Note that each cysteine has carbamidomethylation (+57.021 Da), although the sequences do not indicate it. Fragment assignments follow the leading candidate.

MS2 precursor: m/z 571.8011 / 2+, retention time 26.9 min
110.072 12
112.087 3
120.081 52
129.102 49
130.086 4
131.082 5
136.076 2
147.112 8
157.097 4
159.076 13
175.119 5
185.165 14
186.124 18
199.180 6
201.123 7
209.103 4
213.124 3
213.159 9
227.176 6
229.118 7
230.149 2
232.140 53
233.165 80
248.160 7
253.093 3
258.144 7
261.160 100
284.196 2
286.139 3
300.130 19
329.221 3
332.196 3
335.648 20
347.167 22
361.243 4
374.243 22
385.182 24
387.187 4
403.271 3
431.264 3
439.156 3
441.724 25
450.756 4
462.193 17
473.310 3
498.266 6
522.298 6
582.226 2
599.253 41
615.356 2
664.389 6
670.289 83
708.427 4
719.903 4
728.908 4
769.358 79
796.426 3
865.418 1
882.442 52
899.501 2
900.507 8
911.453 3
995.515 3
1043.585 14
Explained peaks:
* 175.119 = y1+ +R
* 232.140 = y2+ +G
* 347.167 = y3+ +D
* 462.193 = y4+ +D
* 599.253 = y5+ +H
* 300.130 = y5++
* 670.289 = y6+ +A
* 335.648 = y6++
* 769.358 = y7+ +V
* 385.182 = y7++
* 882.442 = y8+ +I
* 441.724 = y8++
* 498.266 = y9++ +L
* 261.160 = b2+ +FL
* 374.243 = b3+ +I
* 473.310 = b4+ +V
* 911.453 = b8+
* 582.226 = y5-NH3+
* 865.418 = y8-NH3+
* 233.165 = a2+
* 185.165 = internal IV-CO
* 199.180 = internal LI-CO
* 209.103 = internal AH
* 213.159 = internal IV
* 227.176 = internal LI
* 253.093 = internal HD
* 284.196 = internal IVA
* 439.156 = internal AHDD
* 110.072 = imm H
* 112.087 = imm R-NH3
* 120.081 = imm F
Hits:
#1 FLIVAHDDGR (very high, 99%)
Modifications: none
Molecular formula: C51H79N15O15
Mass error: -0.3 ppm
From protein: Fascin (FSCN1, Q16658)
Position in protein: 91-100
Order not fixed by the main ion series: none
Apparently also in the isolation window: TGVEVGKPTHFTVLTK [z=3] - y1+ 147.112, b2+ 159.076, y2+ 248.160, b3+ 258.144, y3+ 361.243, b4+ 387.187, y6+ 708.427, y9+ 1043.585

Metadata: The sample comes from Homo sapiens. Conditions of this sample: strain: U2OS; material: cells. Peptides were produced with trypsin as the protease. MS instrument: Q Exactive.